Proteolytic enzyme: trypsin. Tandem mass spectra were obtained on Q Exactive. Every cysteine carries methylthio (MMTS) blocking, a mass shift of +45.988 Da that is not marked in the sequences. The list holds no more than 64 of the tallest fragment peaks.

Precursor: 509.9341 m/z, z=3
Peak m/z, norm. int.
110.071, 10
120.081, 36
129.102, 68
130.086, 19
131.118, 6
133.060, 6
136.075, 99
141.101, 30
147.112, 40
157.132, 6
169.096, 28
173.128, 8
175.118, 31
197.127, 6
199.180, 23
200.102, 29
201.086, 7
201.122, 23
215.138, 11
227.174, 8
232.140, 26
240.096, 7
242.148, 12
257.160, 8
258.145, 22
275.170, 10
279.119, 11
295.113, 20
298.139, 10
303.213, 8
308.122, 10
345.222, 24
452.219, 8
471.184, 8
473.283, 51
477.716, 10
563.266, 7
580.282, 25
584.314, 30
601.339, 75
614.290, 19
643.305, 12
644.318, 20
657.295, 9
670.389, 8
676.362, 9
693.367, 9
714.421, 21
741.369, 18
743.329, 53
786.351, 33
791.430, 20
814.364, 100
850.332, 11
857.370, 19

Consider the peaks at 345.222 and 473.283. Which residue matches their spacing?
Observed 128.061, residue mass 128.059, matched to glutamine (Q).

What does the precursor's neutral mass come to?
The m/z less the proton mass (1.00728), all multiplied by 3, is 1526.780 Da.

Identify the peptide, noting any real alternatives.
DLRNDEALQQLGR - high, 99%

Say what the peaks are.
175.118: y1
201.122: a2
232.140: y2
345.222: y3
473.283: y4
584.314: y5-NH3
601.339: y5
614.290: b5
714.421: y6
743.329: b6
814.364: b7